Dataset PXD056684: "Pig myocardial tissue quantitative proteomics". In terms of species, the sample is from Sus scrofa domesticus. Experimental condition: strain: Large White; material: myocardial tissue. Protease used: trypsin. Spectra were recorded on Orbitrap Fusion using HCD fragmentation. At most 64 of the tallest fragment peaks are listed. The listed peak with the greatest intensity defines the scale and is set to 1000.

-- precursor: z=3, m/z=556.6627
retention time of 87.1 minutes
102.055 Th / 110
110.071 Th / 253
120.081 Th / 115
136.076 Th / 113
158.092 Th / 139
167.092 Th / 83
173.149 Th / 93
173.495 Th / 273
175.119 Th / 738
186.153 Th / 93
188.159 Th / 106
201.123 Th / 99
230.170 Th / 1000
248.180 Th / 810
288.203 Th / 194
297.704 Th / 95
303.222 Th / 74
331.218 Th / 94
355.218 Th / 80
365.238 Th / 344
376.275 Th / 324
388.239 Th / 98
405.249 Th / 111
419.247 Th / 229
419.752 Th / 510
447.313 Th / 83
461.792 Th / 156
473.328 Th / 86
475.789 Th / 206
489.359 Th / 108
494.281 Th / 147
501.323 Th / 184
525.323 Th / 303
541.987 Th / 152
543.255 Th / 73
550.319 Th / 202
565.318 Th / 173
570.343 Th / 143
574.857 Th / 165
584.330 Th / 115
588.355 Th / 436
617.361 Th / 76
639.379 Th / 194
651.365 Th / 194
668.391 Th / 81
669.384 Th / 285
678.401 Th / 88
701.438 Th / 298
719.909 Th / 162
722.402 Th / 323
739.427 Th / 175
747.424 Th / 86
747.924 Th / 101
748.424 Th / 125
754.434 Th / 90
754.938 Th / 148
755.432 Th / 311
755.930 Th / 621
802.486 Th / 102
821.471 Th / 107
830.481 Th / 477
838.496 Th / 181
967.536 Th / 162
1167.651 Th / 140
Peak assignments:
m/z 175.119: y1
m/z 388.239: y3
m/z 1167.651: y12
m/z 584.330: y12++
m/z 669.384: y14++
m/z 331.218: b1
m/z 501.323: b3
m/z 747.424: b14++
m/z 158.092: y1-NH3
m/z 303.222: a1
m/z 473.328: a3
m/z 230.170: whole tag
m/z 747.924: b14++ 13C
m/z 748.424: b14++ 13C2
First choice: (+229.16)-TLGLGSLPPSGAGRR
Confidence: fairly confident, 90%
Modifications: a TMT 6/10/11-plex tag on the N-terminus
Calculated mass: 1666.9681 Da
Protein: LIM domain containing 2 (LIMD2, A0A8D1XA67)